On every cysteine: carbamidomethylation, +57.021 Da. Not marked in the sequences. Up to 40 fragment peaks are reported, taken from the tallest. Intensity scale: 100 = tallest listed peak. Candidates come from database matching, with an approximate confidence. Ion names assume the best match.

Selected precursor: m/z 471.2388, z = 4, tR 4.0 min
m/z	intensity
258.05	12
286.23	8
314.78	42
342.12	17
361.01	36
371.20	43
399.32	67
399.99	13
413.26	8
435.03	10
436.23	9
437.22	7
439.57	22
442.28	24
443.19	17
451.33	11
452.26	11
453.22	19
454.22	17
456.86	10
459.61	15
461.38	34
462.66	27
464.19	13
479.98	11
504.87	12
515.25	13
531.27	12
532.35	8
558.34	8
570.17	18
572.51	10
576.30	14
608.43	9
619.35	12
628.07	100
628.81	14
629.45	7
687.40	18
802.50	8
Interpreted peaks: 371.20: y3 +PVR, 531.27: y4 +C, 314.78: y5^2+ +P, 462.66: y8^2+ +APK, 361.01: y9^3+ +R, 399.32: y10^3+ +D, 342.12: b3 +RQG, 558.34: b5 +SE, 687.40: b6 +E, 802.50: b7 +D, 479.98: b8^2+ +R, 515.25: b9^2+ +A, 628.07: b11^2+ or y5
Ranked matches:
1) RQGSEEDRAPKPCPVR, probability 0.99
Calculated monoisotopic mass: 1880.9275 Da
Precursor mass error: -0.8 ppm
Cleavages seen: 9 of 15
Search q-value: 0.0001
Species: Trypanosoma brucei

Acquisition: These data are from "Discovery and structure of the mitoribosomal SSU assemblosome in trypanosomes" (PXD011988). In terms of species, the sample is from Trypanosoma brucei brucei TREU927. Recorded for this sample: strain: TREU927; material: affinity-purified mitoribosomal small subunit assembly intermediate. For digestion, trypsin was used. The instrument was LTQ Orbitrap Elite. Expect fragment mass errors of up to 0.5 m/z.